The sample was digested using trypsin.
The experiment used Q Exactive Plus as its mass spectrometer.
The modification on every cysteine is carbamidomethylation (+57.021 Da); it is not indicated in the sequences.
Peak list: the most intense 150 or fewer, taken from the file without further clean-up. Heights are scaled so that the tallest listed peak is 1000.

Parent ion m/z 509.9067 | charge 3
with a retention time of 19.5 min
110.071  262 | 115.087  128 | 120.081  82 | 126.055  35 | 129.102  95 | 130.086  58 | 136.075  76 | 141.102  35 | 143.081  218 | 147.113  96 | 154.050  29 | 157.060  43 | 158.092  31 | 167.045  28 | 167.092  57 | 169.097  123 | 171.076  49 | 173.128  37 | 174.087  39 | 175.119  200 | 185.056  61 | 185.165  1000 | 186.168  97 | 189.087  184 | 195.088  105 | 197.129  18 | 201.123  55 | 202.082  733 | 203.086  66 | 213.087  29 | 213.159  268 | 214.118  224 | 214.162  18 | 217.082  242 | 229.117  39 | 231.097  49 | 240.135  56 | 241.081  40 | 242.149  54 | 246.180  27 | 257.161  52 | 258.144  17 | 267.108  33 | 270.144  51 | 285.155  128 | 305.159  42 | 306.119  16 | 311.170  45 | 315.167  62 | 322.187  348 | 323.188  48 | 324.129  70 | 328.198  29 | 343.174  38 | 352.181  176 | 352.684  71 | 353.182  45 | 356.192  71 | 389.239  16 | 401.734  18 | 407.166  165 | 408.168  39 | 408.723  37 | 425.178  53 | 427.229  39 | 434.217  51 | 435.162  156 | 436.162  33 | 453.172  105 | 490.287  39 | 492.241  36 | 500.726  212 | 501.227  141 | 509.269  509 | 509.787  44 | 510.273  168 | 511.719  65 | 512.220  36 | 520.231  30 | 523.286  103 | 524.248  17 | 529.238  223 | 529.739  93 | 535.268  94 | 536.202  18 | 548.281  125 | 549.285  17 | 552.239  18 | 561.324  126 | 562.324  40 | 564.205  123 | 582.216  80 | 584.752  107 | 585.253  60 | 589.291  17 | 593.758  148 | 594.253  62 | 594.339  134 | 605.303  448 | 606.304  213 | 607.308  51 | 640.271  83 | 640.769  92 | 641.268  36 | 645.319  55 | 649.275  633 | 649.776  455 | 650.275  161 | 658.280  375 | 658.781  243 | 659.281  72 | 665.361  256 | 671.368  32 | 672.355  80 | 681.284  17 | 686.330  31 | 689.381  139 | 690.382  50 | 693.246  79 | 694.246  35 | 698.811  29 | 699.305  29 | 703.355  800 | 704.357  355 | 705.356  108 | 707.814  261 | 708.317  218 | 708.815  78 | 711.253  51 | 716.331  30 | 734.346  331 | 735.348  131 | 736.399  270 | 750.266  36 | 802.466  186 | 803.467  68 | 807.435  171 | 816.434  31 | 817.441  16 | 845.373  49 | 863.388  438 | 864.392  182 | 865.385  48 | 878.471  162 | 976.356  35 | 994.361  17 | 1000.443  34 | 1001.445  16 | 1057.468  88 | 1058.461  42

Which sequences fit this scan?
LVEEGHEEGPEFR 99%

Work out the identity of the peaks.
175.119 [y1], 322.187 [y2], 548.281 [y4], 605.303 [y5], 734.346 [y6], 863.388 [y7], 1000.443 [y8], 500.726 [y8^2+], 1057.468 [y9], 529.238 [y9^2+], 593.758 [y10^2+], 658.280 [y11^2+], 707.814 [y12^2+], 213.159 [b2], 158.092 [y1-NH3], 305.159 [y2-NH3], 716.331 [y6-H2O], 845.373 [y7-H2O], 520.231 [y9-H2O^2+], 584.752 [y10-H2O^2+], 649.275 [y11-H2O^2+], 698.811 [y12-H2O^2+], 699.305 [y12-NH3^2+], 185.165 [a2], 167.092 [int. GH-CO], 195.088 [int. GH], 201.123 [int. VE-CO], 229.117 [int. VE], 267.108 [int. HE], 306.119 [int. EGH-H2O], 324.129 [int. EGH], 453.172 [int. EEGH], 110.071 [imm(H)], 120.081 [imm(F)], 186.168 [a2 isotope], 214.162 [b2 isotope], 323.188 [y2 isotope], 501.227 [y8^2+ isotope], 529.739 [y9^2+ isotope], 549.285 [y4 isotope], 585.253 [y10-H2O^2+ isotope], 606.304 [y5 isotope], 607.308 [y5 2nd isotope], 649.776 [y11-H2O^2+ isotope], 650.275 [y11-H2O^2+ 2nd isotope], 658.781 [y11^2+ isotope], 659.281 [y11^2+ 2nd isotope], 708.317 [y12^2+ isotope], 708.815 [y12^2+ 2nd isotope], 735.348 [y6 isotope], 864.392 [y7 isotope], 1001.445 [y8 isotope]

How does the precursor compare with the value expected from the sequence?
Calculation gives m/z 509.9073, hence an error of -1.2 ppm.

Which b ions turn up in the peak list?
b2.

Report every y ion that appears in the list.
y1, y2, y4, y5, y6, y7, y8, y9, y10, y11 and y12.